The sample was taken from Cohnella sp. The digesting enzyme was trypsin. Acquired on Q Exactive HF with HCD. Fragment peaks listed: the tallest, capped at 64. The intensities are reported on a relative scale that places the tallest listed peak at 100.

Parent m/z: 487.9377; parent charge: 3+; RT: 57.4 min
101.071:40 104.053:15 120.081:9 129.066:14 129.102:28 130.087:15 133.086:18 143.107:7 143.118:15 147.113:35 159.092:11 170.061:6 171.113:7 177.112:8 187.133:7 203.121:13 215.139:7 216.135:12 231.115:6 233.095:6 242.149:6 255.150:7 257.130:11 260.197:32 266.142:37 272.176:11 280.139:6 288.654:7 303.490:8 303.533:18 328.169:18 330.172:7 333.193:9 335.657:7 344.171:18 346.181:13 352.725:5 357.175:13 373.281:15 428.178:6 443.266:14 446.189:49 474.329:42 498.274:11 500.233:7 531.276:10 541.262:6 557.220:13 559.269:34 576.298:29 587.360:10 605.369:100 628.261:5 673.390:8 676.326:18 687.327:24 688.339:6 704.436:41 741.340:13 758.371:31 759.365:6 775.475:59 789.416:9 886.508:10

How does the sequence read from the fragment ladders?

Precursor m/z 487.9377, charge 3+, neutral mass 1460.791 Da.

Reading from the C-terminal end, the y series starts at water plus a proton (19.018):
y1 147.113: +128.095 = K
y2 260.197: +113.084 = L/I
y3 373.281: +113.084 = L/I
y ion 704.436: +331.155 = a gap that this step does not resolve
y ion 775.475: +71.039 = A
Final y -> MH+: 686.32 = a gap that this step does not resolve

Take a proton (1.007) as the start and read the b series from the N-terminus:
b2 216.135: +215.128 = a gap (could be K + S, in either order)
b4 446.189: +230.054 = a mass that would fit D + D
b5 559.269: +113.080 = L/I
b6 687.327: +128.058 = Q
b7 758.371: +71.044 = A

So far the sequence reads [215.128 Da][230.054 Da]LQA[331.155 Da]LLK, with masses in place of the unread parts. Any L could be I.

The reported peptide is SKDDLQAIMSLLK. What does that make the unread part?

Gap 215.128 -> SK (215.127)
Gap 230.054 -> DD (230.054)
Gap 331.155 -> IMS (331.157)
Calculated mass 1460.791 Da; observed 1460.791 Da.

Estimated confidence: 99%
Peak identities:
147.11: y(1)
260.20: y(2)
373.28: y(3)
704.44: y(6)
352.73: y(6)^2+
775.48: y(7)
216.14: b(2)
446.19: b(4)
559.27: b(5)
280.14: b(5)^2+
687.33: b(6)
344.17: b(6)^2+
758.37: b(7)
129.10: y(1)-H2O
130.09: y(1)-NH3
886.51: y(8)-NH3
443.27: y(8)-H2O^2+
428.18: b(4)-H2O
541.26: b(5)-H2O
335.66: b(6)-NH3^2+
741.34: b(7)-NH3
531.28: a(5)
242.15: internal-LQ
357.18: internal-DLQ
101.07: imm(Q)
104.05: imm(M)